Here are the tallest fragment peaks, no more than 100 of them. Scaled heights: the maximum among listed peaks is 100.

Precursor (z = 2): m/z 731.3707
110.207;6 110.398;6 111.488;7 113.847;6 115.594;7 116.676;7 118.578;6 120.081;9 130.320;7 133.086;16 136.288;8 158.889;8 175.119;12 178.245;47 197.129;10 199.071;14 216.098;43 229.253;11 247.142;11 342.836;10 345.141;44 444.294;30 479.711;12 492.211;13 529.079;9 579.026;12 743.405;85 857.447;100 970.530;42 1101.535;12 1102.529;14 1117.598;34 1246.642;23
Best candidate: SQEFINPSDGVIR, probability 0.99
Modified residues: none; Explained intensity: 66%; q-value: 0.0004; Precursor neutral mass: 1460.727 Da
Ions assigned: 120.081 (imm(F)); 175.119 (y_1); 199.071 (b_2-NH3); 216.098 (b_2); 345.141 (b_3); 444.294 (y_4); 492.211 (b_4); 743.405 (y_7); 857.447 (y_8); 970.530 (y_9); 1117.598 (y_10); 1246.642 (y_11)

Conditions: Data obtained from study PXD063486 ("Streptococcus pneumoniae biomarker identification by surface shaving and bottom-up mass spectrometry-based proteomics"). Species sampled: Streptococcus pneumoniae. Sample conditions: strain: CCUG 17113; material: intact cells (surface-shaved peptides); medium: Columbia agar with 5% horse blood; time: 18 h (stationary phase); extract: trypsin surface shaving; method: Orbitrap Fusion Lumos, DDA. The peptides come from proteins digested with trypsin.